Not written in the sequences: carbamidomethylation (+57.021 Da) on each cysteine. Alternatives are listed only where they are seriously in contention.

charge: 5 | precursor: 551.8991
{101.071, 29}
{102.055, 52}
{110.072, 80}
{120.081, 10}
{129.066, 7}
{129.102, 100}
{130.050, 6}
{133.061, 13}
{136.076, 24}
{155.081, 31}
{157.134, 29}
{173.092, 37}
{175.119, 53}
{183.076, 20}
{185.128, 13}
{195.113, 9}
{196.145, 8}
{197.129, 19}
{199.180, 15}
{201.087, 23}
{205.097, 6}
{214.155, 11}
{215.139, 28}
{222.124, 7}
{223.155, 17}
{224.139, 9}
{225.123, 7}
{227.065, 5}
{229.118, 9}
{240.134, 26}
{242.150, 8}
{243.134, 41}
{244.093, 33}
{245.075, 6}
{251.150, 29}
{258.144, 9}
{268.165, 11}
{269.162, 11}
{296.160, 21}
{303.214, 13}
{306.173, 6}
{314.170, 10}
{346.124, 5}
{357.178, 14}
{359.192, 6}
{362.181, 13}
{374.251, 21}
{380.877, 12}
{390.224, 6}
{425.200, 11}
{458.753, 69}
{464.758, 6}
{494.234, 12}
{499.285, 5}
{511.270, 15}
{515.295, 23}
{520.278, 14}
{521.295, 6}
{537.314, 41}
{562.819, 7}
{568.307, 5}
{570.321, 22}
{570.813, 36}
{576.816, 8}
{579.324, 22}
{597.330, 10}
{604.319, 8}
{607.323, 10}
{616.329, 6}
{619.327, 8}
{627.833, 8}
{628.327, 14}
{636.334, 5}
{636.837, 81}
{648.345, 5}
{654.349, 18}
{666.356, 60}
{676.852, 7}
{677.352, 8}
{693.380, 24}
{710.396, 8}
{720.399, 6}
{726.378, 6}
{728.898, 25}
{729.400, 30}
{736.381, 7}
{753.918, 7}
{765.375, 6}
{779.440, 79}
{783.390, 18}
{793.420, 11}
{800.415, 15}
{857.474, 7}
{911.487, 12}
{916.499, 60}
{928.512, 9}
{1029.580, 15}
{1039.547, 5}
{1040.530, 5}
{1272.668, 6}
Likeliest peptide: EALEKTEKQLEAIDQLHLEYAKR - very strong
PTMs: none
Precursor mass error: +1.4 ppm
Bonds covered: 15 of 22
Taxon: Homo sapiens
Stretches of unproven order: E1-A2, E4-L10
Fragment matches:
101.071: immonium Q
102.055: a1
110.072: immonium H
136.076: immonium Y
157.134: int AL-CO
173.092: a2
175.119: y1
183.076: b2-H2O
185.128: int AL
201.087: b2
214.155: int QL-CO
215.139: int LE-CO
223.155: int LH-CO
225.123: int LE-H2O
229.118: int ID
240.134: int EK-H2O
242.150: int QL
243.134: int LE
244.093: int DQ
251.150: int LH
258.144: int EK
269.162: y4++
296.160: b3-H2O
303.214: y2
306.173: y7+++
314.170: b3
357.178: int IDQ
359.192: int EKT
374.251: y3
390.224: y6++
425.200: b4-H2O
458.753: y7++
494.234: int DQLH
499.285: int EKQL
515.295: y8++
537.314: y4
570.321: y9-H2O++
570.813: y9-NH3++
576.816: b10-H2O++
579.324: y9++
627.833: y10-H2O++
628.327: y10-NH3++
636.837: y10++
648.345: y5-H2O
654.349: b6-H2O
666.356: y5
676.852: b12-H2O++
677.352: b12-NH3++
693.380: y11++
728.898: y12++
729.400: y12++ M+1
779.440: y6
783.390: b7-H2O
793.420: y13++
911.487: b8-H2O
916.499: y7
1029.580: y8
1039.547: b9-H2O
1040.530: b9-NH3
1272.668: y10

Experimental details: Sample origin: Homo sapiens. Conditions of this sample: material: peripheral blood mononuclear cells; treatment: inflammatory stimulation plus dexamethasone; extract: nuclear proteins; method: Q Exactive LC-MS/MS. Digestion was done with trypsin. Tandem mass spectra were obtained by HCD.